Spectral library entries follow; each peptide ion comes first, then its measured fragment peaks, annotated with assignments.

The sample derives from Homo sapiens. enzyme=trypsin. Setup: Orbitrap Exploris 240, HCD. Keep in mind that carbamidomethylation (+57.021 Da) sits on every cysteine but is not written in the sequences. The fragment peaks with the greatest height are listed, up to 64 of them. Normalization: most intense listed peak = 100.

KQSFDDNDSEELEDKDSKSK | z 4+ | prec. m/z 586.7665
-----
mass=101.071, height=8 (immonium Q);
mass=102.055, height=26 (immonium E);
mass=112.051, height=30;
mass=120.081, height=63 (b2-H2O^2);
mass=129.102, height=100 (y1-H2O);
mass=136.062, height=20;
mass=136.076, height=8;
mass=147.113, height=18 (y1);
mass=152.057, height=16;
mass=157.134, height=11;
mass=173.129, height=11;
mass=175.119, height=14;
mass=185.056, height=13;
mass=187.144, height=13;
mass=197.128, height=10;
mass=207.113, height=15;
mass=215.137, height=10;
mass=216.136, height=19 (y2-H2O);
mass=217.082, height=11 (internal-SE);
mass=230.077, height=8 (internal-DN);
mass=231.060, height=8 (internal-DD);
mass=233.165, height=32;
mass=234.145, height=36 (y2);
mass=239.151, height=10 (b2-H2O);
mass=240.135, height=14 (b2-NH3);
mass=257.161, height=12 (b2);
mass=259.093, height=11 (internal-EE);
mass=261.160, height=10;
mass=279.163, height=20;
mass=326.687, height=8;
mass=344.194, height=14 (b3);
mass=346.126, height=13 (internal-SEE);
mass=392.215, height=54;
mass=404.212, height=11 (y7^2);
mass=447.754, height=12;
mass=448.249, height=8;
mass=449.270, height=24 (y4);
mass=459.732, height=9 (y8-H2O^2);
mass=491.266, height=11 (b4);
mass=525.275, height=22 (y9^2);
mass=553.760, height=20;
mass=554.256, height=25;
mass=557.314, height=11;
mass=564.299, height=14 (y5);
mass=569.344, height=13;
mass=572.277, height=9;
mass=580.795, height=27 (y10-H2O^2);
mass=589.794, height=29 (y10^2);
mass=606.289, height=23 (b5);
mass=645.311, height=28 (y11-H2O^2);
mass=654.321, height=29 (y11^2);
mass=680.361, height=9;
mass=692.400, height=14 (y6);
mass=697.836, height=45 (y12^2);
mass=715.333, height=8;
mass=721.312, height=31 (b6);
mass=755.348, height=14 (y13^2);
mass=771.892, height=8;
mass=803.867, height=9 (y14-NH3^2);
mass=807.419, height=18 (y7);
mass=835.358, height=10 (b7);
mass=936.461, height=19 (y8);
mass=1049.545, height=11 (y9);
mass=1640.774, height=8
-----
Assignment confidence: 0.99

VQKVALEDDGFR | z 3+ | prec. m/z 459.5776
-----
mass=101.071, height=8 (immonium Q);
mass=102.055, height=17 (immonium E);
mass=104.053, height=6;
mass=110.071, height=19;
mass=112.087, height=6 (immonium R-NH3);
mass=117.102, height=8;
mass=120.081, height=54 (immonium F);
mass=129.093, height=8;
mass=129.102, height=100;
mass=130.087, height=9;
mass=136.076, height=32;
mass=143.117, height=10;
mass=147.113, height=14;
mass=157.133, height=9;
mass=158.092, height=10 (y1-NH3);
mass=167.055, height=18;
mass=171.113, height=9;
mass=173.128, height=13;
mass=175.119, height=49 (y1);
mass=183.149, height=11;
mass=185.128, height=7;
mass=185.164, height=12;
mass=187.143, height=11;
mass=199.180, height=6;
mass=201.123, height=13;
mass=221.078, height=8;
mass=222.655, height=6;
mass=225.042, height=26;
mass=226.043, height=6;
mass=228.134, height=10 (b2);
mass=239.094, height=24;
mass=239.150, height=12;
mass=240.134, height=12;
mass=299.061, height=25;
mass=311.167, height=5;
mass=339.202, height=10 (b3-NH3);
mass=346.181, height=5;
mass=374.859, height=12;
mass=379.208, height=48 (y3);
mass=410.239, height=6;
mass=488.543, height=5;
mass=494.232, height=24 (y4);
mass=500.281, height=8;
mass=510.267, height=16;
mass=517.507, height=7;
mass=537.302, height=6;
mass=542.973, height=21;
mass=580.674, height=8;
mass=580.998, height=10;
mass=603.359, height=5;
mass=607.327, height=7;
mass=609.261, height=28 (y5);
mass=630.324, height=9 (y11-H2O^2);
mass=630.815, height=6 (y11-NH3^2);
mass=650.881, height=7;
mass=699.332, height=6;
mass=720.285, height=7 (y6-H2O);
mass=729.388, height=6;
mass=738.298, height=26 (y6);
mass=757.377, height=6;
mass=851.385, height=10 (y7);
mass=922.424, height=24 (y8);
mass=946.349, height=6;
mass=1021.496, height=9 (y9)
-----
Assignment confidence: 0.99

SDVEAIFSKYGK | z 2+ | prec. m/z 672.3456
-----
mass=102.055, height=7 (immonium E);
mass=110.071, height=11;
mass=120.080, height=18 (immonium F);
mass=129.102, height=70 (y1-H2O);
mass=130.086, height=9 (y1-NH3);
mass=136.075, height=8 (immonium Y);
mass=147.112, height=15 (y1);
mass=157.060, height=14;
mass=157.133, height=7 (internal-AI-CO);
mass=175.071, height=16 (a2);
mass=185.127, height=6 (internal-AI);
mass=186.123, height=5 (y2-H2O);
mass=187.107, height=12 (y2-NH3);
mass=201.086, height=12 (internal-EA);
mass=201.122, height=17 (internal-VE-CO);
mass=203.065, height=57 (b2);
mass=204.133, height=26 (y2);
mass=215.102, height=8 (internal-DV);
mass=216.133, height=25 (internal-SK);
mass=229.117, height=40 (internal-VE);
mass=256.128, height=7;
mass=274.139, height=13 (a3);
mass=284.123, height=7 (b3-H2O);
mass=300.154, height=28 (internal-VEA);
mass=302.133, height=54 (b3);
mass=314.169, height=8 (internal-EAI);
mass=328.148, height=5;
mass=332.196, height=5 (internal-AIF);
mass=344.143, height=6 (internal-DVE);
mass=363.202, height=15 (internal-FSK);
mass=367.196, height=43 (y3);
mass=385.130, height=7;
mass=403.135, height=6;
mass=403.182, height=5 (a4);
mass=413.165, height=10 (b4-H2O);
mass=415.181, height=6 (internal-DVEA);
mass=431.175, height=28 (b4);
mass=457.193, height=7;
mass=457.259, height=5 (y8^2);
mass=474.217, height=11 (a5);
mass=477.284, height=5 (y4-H2O);
mass=484.201, height=12 (b5-H2O);
mass=495.291, height=20 (y4);
mass=502.212, height=41 (b5);
mass=508.254, height=7;
mass=512.774, height=10 (y9-H2O^2);
mass=521.780, height=5 (y9^2);
mass=526.264, height=13 (internal-FSKY);
mass=564.311, height=6 (y5-H2O);
mass=571.315, height=10 (y10^2);
mass=582.322, height=44 (y5);
mass=615.295, height=7 (b6);
mass=639.347, height=7;
mass=692.370, height=6;
mass=710.384, height=10;
mass=711.383, height=13 (y6-H2O);
mass=729.390, height=100 (y6);
mass=821.415, height=5;
mass=839.428, height=7;
mass=842.473, height=57 (y7);
mass=913.510, height=66 (y8);
mass=1024.544, height=9 (y9-H2O);
mass=1042.552, height=44 (y9);
mass=1141.616, height=7 (y10)
-----
Assignment confidence: 0.99